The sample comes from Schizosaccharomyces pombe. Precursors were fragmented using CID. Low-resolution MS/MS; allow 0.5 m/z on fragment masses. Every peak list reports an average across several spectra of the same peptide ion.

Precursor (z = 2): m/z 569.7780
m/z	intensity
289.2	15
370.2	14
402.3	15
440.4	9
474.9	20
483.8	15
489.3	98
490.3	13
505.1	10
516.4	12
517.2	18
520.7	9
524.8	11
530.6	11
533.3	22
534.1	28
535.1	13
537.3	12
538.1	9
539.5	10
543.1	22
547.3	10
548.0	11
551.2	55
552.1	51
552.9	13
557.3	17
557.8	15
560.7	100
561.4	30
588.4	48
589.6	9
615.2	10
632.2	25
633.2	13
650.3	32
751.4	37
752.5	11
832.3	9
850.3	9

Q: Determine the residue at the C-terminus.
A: It is arginine (R).

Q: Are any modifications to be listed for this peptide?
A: No reportable modification.

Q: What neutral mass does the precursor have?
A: With 1.00728 as the proton mass, (m/z − 1.00728) × 2 = 1137.541 Da.

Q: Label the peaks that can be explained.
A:
* 289.2 = y(2)
* 402.3 = y(3)
* 489.3 = y(4)
* 588.4 = y(5)
* 751.4 = y(6)
* 440.4 = y(7)²⁺
* 483.8 = y(8)²⁺
* 551.2 = b(5)
* 650.3 = b(6)
* 370.2 = b(4)-H2O
* 533.3 = b(5)-H2O
* 632.2 = b(6)-H2O
* 560.7 = prec-H2O²⁺
* 490.3 = y(4) M+1
* 589.6 = y(5) M+1
* 633.2 = b(6)-H2O M+1
* 752.5 = y(6) M+1

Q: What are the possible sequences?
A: GDSQYVSINR - 99%

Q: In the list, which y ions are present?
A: y2, y3, y4, y5, y6, y7 and y8.

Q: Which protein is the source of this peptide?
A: Elongator complex protein 1 (elp1, O59704), residues 217 to 226.